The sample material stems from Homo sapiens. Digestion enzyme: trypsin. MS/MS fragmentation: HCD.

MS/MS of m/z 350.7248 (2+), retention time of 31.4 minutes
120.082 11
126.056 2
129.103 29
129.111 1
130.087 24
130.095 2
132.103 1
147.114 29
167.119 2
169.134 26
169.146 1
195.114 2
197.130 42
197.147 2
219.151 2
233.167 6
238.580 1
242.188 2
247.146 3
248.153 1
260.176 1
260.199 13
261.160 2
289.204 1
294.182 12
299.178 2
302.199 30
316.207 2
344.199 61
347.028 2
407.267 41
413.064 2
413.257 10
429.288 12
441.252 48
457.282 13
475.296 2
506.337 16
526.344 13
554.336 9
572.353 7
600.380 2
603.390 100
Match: PPVFLK
Chance of being right: 98%
Formula: C36H57N7O7
Share of listed intensity explained: 92%
Measured neutral mass: 699.435 Da
Fragment assignments:
120.082 11 imm. F
126.056 2 ?
129.103 29 y1-H2O
129.111 1 ?
130.087 24 y1-NH3
130.095 2 ?
132.103 1 ?
147.114 29 y1
167.119 2 a2
169.134 26 int(PV-CO)
169.146 1 ?
195.114 2 b2
197.130 42 int(PV)
197.147 2 ?
219.151 2 int(VF-CO)
233.167 6 int(FL-CO)
238.580 1 ?
242.188 2 y2-H2O
247.146 3 int(VF)
248.153 1 ?
260.176 1 ?
260.199 13 y2
261.160 2 int(FL)
289.204 1 ?
294.182 12 b3
299.178 2 ?
302.199 30 y5++
316.207 2 ?
344.199 61 int(PVF)
347.028 2 ?
407.267 41 y3
413.064 2 ?
413.257 10 a4
429.288 12 ?
441.252 48 b4
457.282 13 int(PVFL)
475.296 2 ?
506.337 16 y4
526.344 13 a5
554.336 9 b5
572.353 7 ?
600.380 2 ?
603.390 100 y5